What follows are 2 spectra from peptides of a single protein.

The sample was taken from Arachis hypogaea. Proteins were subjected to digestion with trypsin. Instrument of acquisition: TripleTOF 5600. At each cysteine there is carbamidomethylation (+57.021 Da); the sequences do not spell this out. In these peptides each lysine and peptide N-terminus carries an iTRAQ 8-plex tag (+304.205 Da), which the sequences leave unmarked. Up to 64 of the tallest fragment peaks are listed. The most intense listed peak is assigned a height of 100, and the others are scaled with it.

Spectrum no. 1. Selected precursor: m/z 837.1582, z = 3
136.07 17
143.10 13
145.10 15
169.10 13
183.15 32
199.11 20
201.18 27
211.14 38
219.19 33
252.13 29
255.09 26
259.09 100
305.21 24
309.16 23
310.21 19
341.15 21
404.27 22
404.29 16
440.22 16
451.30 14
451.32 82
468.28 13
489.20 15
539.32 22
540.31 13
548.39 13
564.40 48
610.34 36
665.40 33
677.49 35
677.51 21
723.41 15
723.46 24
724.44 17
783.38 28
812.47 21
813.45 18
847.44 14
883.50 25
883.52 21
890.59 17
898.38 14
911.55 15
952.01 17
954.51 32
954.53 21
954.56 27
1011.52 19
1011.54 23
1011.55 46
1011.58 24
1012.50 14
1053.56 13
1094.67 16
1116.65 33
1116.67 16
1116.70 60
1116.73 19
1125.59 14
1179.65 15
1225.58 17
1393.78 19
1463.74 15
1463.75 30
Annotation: 451.32 y1 +K, 564.40 y2 +L, 677.49 y3 +L, 890.59 y5 +NV, 1116.70 y7 +PE, 404.27 b1 +V, 665.40 b3 +FN, 812.47 b4 +F, 883.50 b5 +A, 954.53 b6 +A, 1011.55 b7 +G, 1179.65 b9 +PA, 1393.78 b11 +TL, 440.22 internal PENV, 305.21 intact tag
Suggested sequence: VFNFAAGPATLPENVLLK, 99%

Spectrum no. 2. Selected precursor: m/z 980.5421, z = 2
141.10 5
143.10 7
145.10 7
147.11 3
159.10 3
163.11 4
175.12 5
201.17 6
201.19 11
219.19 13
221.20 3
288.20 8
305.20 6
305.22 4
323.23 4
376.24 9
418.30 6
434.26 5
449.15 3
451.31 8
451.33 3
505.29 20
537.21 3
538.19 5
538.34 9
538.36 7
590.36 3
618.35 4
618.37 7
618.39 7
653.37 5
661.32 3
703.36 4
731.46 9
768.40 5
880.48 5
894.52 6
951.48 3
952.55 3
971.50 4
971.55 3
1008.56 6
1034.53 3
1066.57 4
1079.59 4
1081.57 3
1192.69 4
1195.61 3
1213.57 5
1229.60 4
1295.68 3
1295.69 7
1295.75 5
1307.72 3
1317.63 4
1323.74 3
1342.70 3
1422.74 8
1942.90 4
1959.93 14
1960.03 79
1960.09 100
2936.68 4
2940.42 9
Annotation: 451.31 y1 +K, 538.34 y2 +S, 653.37 y3 +D, 768.40 y4 +D, 1066.57 y7 +NAI, 1229.60 y8 +Y, 1342.70 y9 +L, 376.24 b1 +A, 505.29 b2 +E, 618.37 b3 +I, 731.46 b4 +L, 894.52 b5 +Y, 1008.56 b6 +N, 1079.59 b7 +A, 1192.69 b8 +I, 1307.72 b9 +D, 1422.74 b10 +D, 971.55 prec-H2O++
Suggested sequence: AEILYNAIDDSK, 99%

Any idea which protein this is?
Phosphoserine aminotransferase (Ahy_Scaffold1g107191, A0A444WUY4).

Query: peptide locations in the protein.
VFNFAAGPATLPENVLLK (66-83), AEILYNAIDDSK (333-344).

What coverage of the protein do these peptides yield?
30 of the 423 residues, or 7%.